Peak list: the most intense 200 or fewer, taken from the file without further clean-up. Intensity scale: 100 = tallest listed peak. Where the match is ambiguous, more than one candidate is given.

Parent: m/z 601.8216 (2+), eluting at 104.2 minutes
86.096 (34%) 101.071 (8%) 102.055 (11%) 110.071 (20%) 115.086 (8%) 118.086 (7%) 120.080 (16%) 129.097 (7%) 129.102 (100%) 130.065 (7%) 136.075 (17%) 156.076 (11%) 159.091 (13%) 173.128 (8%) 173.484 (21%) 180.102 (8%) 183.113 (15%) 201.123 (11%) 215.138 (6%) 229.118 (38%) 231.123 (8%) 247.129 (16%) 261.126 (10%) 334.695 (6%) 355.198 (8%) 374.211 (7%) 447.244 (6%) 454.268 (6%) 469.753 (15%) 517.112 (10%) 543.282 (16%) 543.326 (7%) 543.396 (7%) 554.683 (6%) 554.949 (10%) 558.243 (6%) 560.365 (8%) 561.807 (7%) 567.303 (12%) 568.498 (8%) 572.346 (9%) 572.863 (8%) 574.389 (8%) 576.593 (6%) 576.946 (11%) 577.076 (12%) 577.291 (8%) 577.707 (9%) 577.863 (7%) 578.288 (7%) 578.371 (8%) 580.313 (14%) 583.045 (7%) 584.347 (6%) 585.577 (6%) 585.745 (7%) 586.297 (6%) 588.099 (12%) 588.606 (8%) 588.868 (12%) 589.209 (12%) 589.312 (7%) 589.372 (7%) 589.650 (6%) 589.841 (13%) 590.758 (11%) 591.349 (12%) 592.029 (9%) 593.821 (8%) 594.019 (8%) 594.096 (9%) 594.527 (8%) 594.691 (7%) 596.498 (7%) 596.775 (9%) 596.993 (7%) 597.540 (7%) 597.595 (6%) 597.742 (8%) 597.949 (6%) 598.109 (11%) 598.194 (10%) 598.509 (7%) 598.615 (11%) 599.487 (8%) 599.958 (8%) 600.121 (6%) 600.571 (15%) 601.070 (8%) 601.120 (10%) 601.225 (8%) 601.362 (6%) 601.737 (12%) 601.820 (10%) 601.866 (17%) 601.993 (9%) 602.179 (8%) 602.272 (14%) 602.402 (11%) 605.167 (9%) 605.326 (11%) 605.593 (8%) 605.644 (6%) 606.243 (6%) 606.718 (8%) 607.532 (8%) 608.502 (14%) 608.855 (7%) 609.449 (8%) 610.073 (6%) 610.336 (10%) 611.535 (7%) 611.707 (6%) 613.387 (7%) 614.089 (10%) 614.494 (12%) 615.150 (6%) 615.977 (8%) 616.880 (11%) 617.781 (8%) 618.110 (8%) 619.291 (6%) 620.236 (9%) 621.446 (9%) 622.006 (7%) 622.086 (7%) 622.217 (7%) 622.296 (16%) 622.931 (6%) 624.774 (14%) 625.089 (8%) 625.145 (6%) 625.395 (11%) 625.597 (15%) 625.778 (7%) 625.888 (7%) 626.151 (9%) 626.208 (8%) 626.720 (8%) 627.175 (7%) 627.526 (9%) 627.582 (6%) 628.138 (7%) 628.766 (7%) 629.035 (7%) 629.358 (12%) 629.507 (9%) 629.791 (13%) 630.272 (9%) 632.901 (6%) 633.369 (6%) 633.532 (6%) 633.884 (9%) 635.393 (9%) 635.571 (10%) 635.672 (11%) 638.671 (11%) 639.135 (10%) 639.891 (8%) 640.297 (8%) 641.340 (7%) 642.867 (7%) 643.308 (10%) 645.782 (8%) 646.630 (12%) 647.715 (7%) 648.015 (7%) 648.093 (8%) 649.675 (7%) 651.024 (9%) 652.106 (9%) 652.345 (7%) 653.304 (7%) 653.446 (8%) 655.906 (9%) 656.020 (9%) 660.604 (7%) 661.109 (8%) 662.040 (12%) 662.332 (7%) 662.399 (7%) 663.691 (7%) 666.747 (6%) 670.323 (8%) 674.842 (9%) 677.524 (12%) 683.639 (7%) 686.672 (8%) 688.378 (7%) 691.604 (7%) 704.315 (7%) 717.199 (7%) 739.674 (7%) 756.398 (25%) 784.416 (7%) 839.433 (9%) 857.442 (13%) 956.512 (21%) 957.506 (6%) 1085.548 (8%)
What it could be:
  LM(ox)LPDGITVEV - 99%
Modifications: oxidation on M2; Chemical formula: C53H91N11O18S; Calculated mass: 1201.6264 Da; Share of listed intensity explained: 12%; Bond coverage: 8 of 10; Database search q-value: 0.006; Protein match: A-kinase anchor protein 1, mitochondrial (AKAP1, Q92667); Residues: 702-712; Neutral mass: 1201.629 Da; Stretches of unproven order: L1-M2, P4-D5
Interpreted peaks:
ion	m/z
y2-18	229.118
L/I immonium	86.096
b7	756.398
b9	956.512
y2	247.129
b8	857.442
E immonium	102.055
p^2	601.820
b2	261.126
b6	643.308
b8-18	839.433
b10	1085.548
b3	374.211
y1	118.086
b5	586.297
y4	447.244

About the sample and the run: The sample was sourced from Homo sapiens. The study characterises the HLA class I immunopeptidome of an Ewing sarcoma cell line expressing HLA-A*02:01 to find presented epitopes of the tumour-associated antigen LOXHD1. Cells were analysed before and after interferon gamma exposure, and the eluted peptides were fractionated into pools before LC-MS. Sample conditions: run type: fraction series; strain: SK-N-MC expressing HLA-A*02:01; material: cells; health: Ewing sarcoma; treatment: interferon gamma; dose: 100 IU/mL; time: 24 h; extract: HLA class I peptides (bb7.2 immunoprecipitation); fraction: 9. Digestion enzyme: none used. The instrument in this experiment was Orbitrap Fusion; ions were fragmented by HCD.